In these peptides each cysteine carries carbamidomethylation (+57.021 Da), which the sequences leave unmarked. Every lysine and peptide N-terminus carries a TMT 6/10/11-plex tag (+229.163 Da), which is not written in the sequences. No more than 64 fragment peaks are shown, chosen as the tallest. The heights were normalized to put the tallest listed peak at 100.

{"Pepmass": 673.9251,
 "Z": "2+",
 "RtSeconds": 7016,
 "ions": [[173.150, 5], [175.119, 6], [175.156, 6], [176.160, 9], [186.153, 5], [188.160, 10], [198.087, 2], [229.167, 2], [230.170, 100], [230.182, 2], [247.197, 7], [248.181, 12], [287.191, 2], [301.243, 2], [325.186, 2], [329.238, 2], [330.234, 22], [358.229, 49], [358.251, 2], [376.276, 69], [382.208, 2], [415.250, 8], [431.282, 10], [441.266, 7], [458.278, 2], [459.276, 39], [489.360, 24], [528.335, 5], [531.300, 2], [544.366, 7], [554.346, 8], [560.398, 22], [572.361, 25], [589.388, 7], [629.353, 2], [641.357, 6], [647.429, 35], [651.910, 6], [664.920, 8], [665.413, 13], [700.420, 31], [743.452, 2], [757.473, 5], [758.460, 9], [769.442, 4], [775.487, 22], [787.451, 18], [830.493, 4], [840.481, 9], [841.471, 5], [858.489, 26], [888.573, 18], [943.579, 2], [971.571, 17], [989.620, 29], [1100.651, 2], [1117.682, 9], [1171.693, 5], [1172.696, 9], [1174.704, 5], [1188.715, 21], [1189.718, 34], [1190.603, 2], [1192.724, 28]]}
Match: QTLQSAIK
Confidence: very high
Calculated mass: 1345.8335 Da
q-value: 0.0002
Source protein: Isoform 2 of Protein phosphatase 3 catalytic subunit alpha (PPP3CA, Q08209-2)
Residues: 442-449
Species: Homo sapiens
Observed mass: 1345.836 Da
Order not shown by the fragments: none
Fragment assignments: [(376.28, "y1"), (489.36, "y2"), (560.40, "y3"), (647.43, "y4"), (775.49, "y5"), (888.57, "y6"), (989.62, "y7"), (358.23, "b1"), (459.28, "b2"), (572.36, "b3"), (700.42, "b4"), (787.45, "b5"), (858.49, "b6"), (971.57, "b7"), (757.47, "y5-H2O"), (758.46, "y5-NH3"), (441.27, "b2-H2O"), (554.35, "b3-H2O"), (769.44, "b5-H2O"), (840.48, "b6-H2O"), (330.23, "a1"), (431.28, "a2"), (544.37, "a3"), (830.49, "a6"), (943.58, "a7"), (664.92, "precursor-H2O 2+"), (665.41, "precursor-NH3 2+"), (230.17, "tag ion")]

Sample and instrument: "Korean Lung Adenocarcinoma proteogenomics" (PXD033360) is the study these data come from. Organism(s): Homo sapiens. The sample: material: lung tissue; clinical group: never-smoker lung adenocarcinoma without EGFR or ALK alteration; extract: tryptic peptides, high-pH reversed-phase fraction, global proteome; fraction: 10. Digestion protease: trypsin. MS instrument: Q Exactive | fragmentation: HCD.